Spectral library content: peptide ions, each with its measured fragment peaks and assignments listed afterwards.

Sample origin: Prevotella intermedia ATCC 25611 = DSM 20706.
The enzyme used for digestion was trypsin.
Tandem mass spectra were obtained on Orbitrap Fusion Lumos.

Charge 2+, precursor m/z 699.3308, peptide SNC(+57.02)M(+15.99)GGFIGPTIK
110.071 12
120.080 11 imm F
129.102 52 y1-H2O
130.086 14 y1-NH3
133.043 29 imm C(cam)
136.075 23
147.113 40 y1
155.081 6 GP internal
157.061 10
169.097 6
169.133 13
175.119 11
185.055 7 b2-NH3
197.128 12
201.123 7
202.082 24 b2
204.134 11
207.113 7
216.080 7
219.109 7
227.048 11
235.108 13
238.118 7 GPT-H2O internal
244.075 8
253.093 6
254.077 20
256.129 11 GPT internal
260.197 16 y2
271.104 10
282.181 8
291.048 6
308.073 12 C(+57.02)M(+15.99) internal
309.120 13
326.171 9
341.219 9
345.087 9 b3-NH3
348.192 6
351.203 11
362.113 26 b3
369.213 7 IGPT internal
418.139 6
422.116 7 NC(+57.02)M(+15.99) internal
458.298 32 y4
497.308 7 y5-H2O
515.320 100 y5
537.303 6
567.294 6
598.794 11 y11 2+
599.297 14 y11 2+ isotope
628.403 31 y6
644.320 8
682.268 5
775.472 19 y7
832.494 18 y8
889.515 83 y9
961.497 13
972.551 24 y10-CH4SO
1006.463 7
1036.550 23 y10
1074.581 8
1078.550 7
1133.584 6
1196.583 7 y11
1203.625 8
Posterior probability: 99%

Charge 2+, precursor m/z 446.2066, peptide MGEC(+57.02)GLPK
76.260 5
78.528 5
84.080 31 imm K-NH3
84.138 4
86.096 44 imm L/I
87.055 7
101.071 5
102.055 8 imm E
104.049 7
104.052 100 imm M
110.071 23
111.384 5
119.885 5
120.080 12
129.102 45 y1-H2O
130.086 14 y1-NH3
133.794 5
136.075 13
147.112 14 y1
161.074 8 a2
173.740 6
175.119 22
182.388 4
189.069 15 b2
199.181 11
219.662 5
226.155 12 y2-H2O
235.085 6
244.165 87 y2
261.124 14
266.953 5
267.932 6
273.510 5
285.621 6
307.633 6
315.637 13
318.111 5 b3
329.091 8
331.145 6 C(+57.02)GL internal
337.651 9
341.746 6
357.250 11 y3
393.659 21
408.670 7
414.270 5 y4
414.668 12
415.168 15
423.674 37
436.765 6
489.211 13
517.208 13
519.861 5
574.303 14 y5
606.323 10
682.865 6
686.482 6
703.346 7 y6
739.940 6
760.365 58 y7
Posterior probability: 99%

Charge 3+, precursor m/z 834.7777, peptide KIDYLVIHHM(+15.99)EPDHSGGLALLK
110.071 21 imm H
120.080 9
129.102 100 y1-H2O
130.086 16 y1-NH3
136.075 15 imm Y
147.113 26 y1
175.119 10
178.241 10
197.164 13
242.186 10 b2
260.197 24 y2
279.097 9 DY internal
357.213 10 b3
373.282 7 y3
392.182 18 IDY internal
491.250 9 DYLV internal
605.367 8 a5
621.977 6
628.315 7
633.362 6 b5
649.311 7
649.646 18
666.009 8
671.446 10 y7
672.339 7
678.008 11
687.340 7
689.356 6 b11-H2O 2+
698.359 7 b11 2+
710.684 7
711.022 27
732.431 10 b6
749.347 7
758.477 8 y8
760.878 13 y14 2+
772.406 9
797.909 8
805.895 6
813.779 19
829.418 11
829.911 12
845.513 10 b7
852.409 6
877.421 8
885.954 8 y16 2+
895.535 15 y9
944.939 10
982.573 13 b8
992.024 7 y18 2+
1001.480 9
1016.514 6
1030.009 6 b18 2+
1030.512 11 b18 2+ isotope
1033.526 9
1065.525 11 b19 2+
1073.559 11 y19 2+
1099.072 10 y20-CH4SO 2+
1099.572 15 y20-CH4SO 2+ isotope
1107.615 19 y11
1122.570 7
1123.069 13
1131.069 16 y20 2+
1188.121 9
1319.700 9 y13-CH4SO
Posterior probability: 99%

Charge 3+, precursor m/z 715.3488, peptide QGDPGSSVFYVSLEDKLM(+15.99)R
110.071 15
120.080 47 imm F
129.102 21
136.075 64 imm Y
155.081 12 PG internal
169.060 22 b2-NH3
173.128 13 SL-CO internal
175.118 25 y1
186.087 19 b2
201.123 16 SL internal
214.118 15
242.113 22 PGS internal
283.103 60 b3-H2O
283.143 13 FY-CO internal
284.087 42 b3-NH3
301.114 34 b3
311.136 26 FY internal
329.145 15 PGSS internal
381.140 17 b4-NH3
400.220 13
410.204 23 VFY internal
428.214 13 PGSSV internal
435.237 11 y3
438.162 15 b5-NH3
462.271 11
499.335 20 y4-CH4SO
504.263 16 y8 2+
553.798 13 y9 2+
563.332 24 y4
575.282 16 PGSSVF internal
611.243 11 b7-H2O
614.363 16 y5-CH4SO
615.312 21 y16 3+
635.329 21 y10 2+
676.864 11 y11-CH4SO 2+
678.360 27 y5
708.864 21 y11 2+
709.359 28
709.680 20 parent-NH3 3+
710.309 19 b8-H2O
738.346 15
743.404 29 y6-CH4SO
769.914 11 y13-CH4SO 2+
801.913 11 y13 2+
802.413 15 y13 2+ isotope
807.403 36 y6
841.941 11 y15-CH4SO 2+
845.930 14
856.487 20 y7-CH4SO
857.378 48 b9-H2O
859.480 13
873.940 29 y15 2+
890.466 34 y16-CH4SO 2+
920.484 23 y7
922.466 42 y16 2+
943.519 93 y8-CH4SO
1007.518 100 y8
1020.441 24 b10-H2O
1042.587 46 y9-CH4SO
1106.586 44 y9
1205.651 36 y10-CH4SO
1269.647 31 y10
1352.719 32 y11-CH4SO
1416.718 22 y11
Posterior probability: 99%

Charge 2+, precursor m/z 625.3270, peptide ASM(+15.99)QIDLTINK
88.270 5
99.091 8
101.071 17 imm Q
102.164 8
106.687 7
110.071 26
117.010 10
120.048 9
121.760 8
129.102 48 y1-H2O
130.086 14 y1-NH3
131.889 11
136.075 20
147.113 37 y1
152.092 11
158.563 11
178.241 55
197.128 22
212.103 19
226.119 23
230.614 14
235.074 15 SM(+15.99) internal
244.129 15 y2-NH3
244.165 27
256.598 12
261.107 12
261.156 87 y2
276.101 32 M(+15.99)Q internal
277.266 13
323.138 21
345.216 15
363.132 19 SM(+15.99)Q internal
374.239 23 y3
422.126 14
475.289 30 y4
528.771 26
588.371 20 y5
679.388 17
703.400 100 y6
816.480 44 y7
926.509 13
927.512 14 y8-NH3
944.542 52 y8
Posterior probability: 99%

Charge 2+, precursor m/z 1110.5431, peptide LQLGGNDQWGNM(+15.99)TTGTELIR
129.102 31
130.086 9
131.118 16
136.076 14
141.102 9
147.113 13
169.097 9
171.113 10
175.119 44 y1
178.242 19
186.124 18
200.140 14
215.139 9
225.124 15 b2-NH3
228.134 10 LGG internal
229.118 9
242.150 80 b2
244.093 14
248.160 16
251.150 9
258.109 12
288.203 12 y2
297.156 10
344.121 12 GGND internal
355.236 14 b3
357.177 9
361.243 10
362.174 9
401.287 24 y3
418.266 12
457.206 12
524.282 9
525.267 9
530.330 14 y4
580.218 13
585.265 11
654.307 10
688.400 43 y6
717.393 14
789.448 39 y7
807.346 18
816.458 11
818.434 13
890.495 47 y8
920.430 13
973.530 19 y9-CH4SO
986.563 10
1037.533 11 y9
1070.535 10
1087.571 24 y10-CH4SO
1144.598 100 y11-CH4SO
1151.569 13 y10
1208.596 50 y11
1237.615 12
1330.674 54 y12-CH4SO
1394.675 31 y12
1441.708 14
1458.733 22 y13-CH4SO
1523.729 10
1573.773 11 y14-CH4SO
1744.821 10 y16-CH4SO
1801.851 27 y17-CH4SO
1865.857 10 y17
1914.932 9 y18-CH4SO
Posterior probability: 99%